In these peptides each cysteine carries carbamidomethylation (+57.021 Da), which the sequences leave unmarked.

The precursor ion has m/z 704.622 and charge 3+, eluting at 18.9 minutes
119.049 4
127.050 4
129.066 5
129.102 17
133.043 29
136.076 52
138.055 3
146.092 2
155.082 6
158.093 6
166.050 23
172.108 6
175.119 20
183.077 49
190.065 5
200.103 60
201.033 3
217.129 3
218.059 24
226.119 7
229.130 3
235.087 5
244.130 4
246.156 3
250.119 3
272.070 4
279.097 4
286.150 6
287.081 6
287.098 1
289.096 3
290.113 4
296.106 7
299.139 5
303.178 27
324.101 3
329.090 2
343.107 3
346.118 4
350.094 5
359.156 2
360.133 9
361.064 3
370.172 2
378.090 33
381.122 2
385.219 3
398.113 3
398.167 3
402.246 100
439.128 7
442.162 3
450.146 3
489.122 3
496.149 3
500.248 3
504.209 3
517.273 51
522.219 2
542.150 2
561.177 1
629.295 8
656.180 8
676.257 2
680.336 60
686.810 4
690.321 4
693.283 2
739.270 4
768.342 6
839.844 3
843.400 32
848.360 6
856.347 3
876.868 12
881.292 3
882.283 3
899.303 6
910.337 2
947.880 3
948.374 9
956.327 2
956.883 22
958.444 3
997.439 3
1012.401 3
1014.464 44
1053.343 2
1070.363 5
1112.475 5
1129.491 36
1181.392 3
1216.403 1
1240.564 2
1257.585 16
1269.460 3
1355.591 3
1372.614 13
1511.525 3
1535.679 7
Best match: AQCGCYDKDGNYYDVGAR
Certainty: 99%
Mods: only the fixed ones; Molecular formula: C87H126N26O32S2; Intensity explained: 81%; Bonds covered: 15 of 17; Source protein: Mucin-5B (MUC5B, Q9HC84); Location: 1216-1233; Taxon: Homo sapiens; Neutral mass: 2110.844 Da; Termini: one end was not made by the enzyme
Fragment ions: 402.246 [y4] | 200.103 [b2] | 680.336 [y6] | 136.076 [Y immonium] | 517.273 [y5] | 183.077 [b2-NH3] | 1014.464 [y9] | 1129.491 [y10] | 378.090 [int(CGC)] | 843.400 [y7] | 133.043 [C(cam) immonium] | 303.178 [y3] | 218.059 [int(CG)] | 956.883 [y16++] | 175.119 [y1] | 1257.585 [y11] | 1372.614 [y12] | 876.868 [y15++] | 360.133 [b3] | 948.374 [y16-NH3++] | 629.295 [y11++] | 1535.679 [y13] | 439.128 [int(CYD)] | 296.106 [int(CY-CO)] | 286.150 [y3-NH3] | 158.093 [y1-NH3] | 848.360 [y14++] | 768.342 [y13++] | 172.108 [a2] | 190.065 [int(CG-CO)] | 129.066 [int(GA)] | 686.810 [y12++] | 346.118 [int(QCG)] | 244.130 [int(DK)] | 279.097 [int(YD)] | 1012.401 [y17-NH3++] | 1269.460 [b11] | 1355.591 [y12-NH3] | 947.880 [y16-H2O++] | 500.248 [y5-NH3] | 385.219 [y4-NH3] | 229.130 [y2-NH3] | 997.439 [y9-NH3] | 343.107 [b3-NH3] | 289.096 [int(QC)] | 324.101 [int(CY)] | 496.149 [int(GCYD)] | 442.162 [int(YYD)] | 839.844 [y14-NH3++] | 246.156 [y2] | 381.122 [int(GCY)] | 522.219 [int(YDKD)] | 359.156 [int(DKD)] | 1240.564 [y11-NH3] | 287.098 [int(DGN)]

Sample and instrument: The sample originates from Homo sapiens. Conditions of this sample: material: sputum. enzyme=trypsin. Instrument | Q Exactive HF.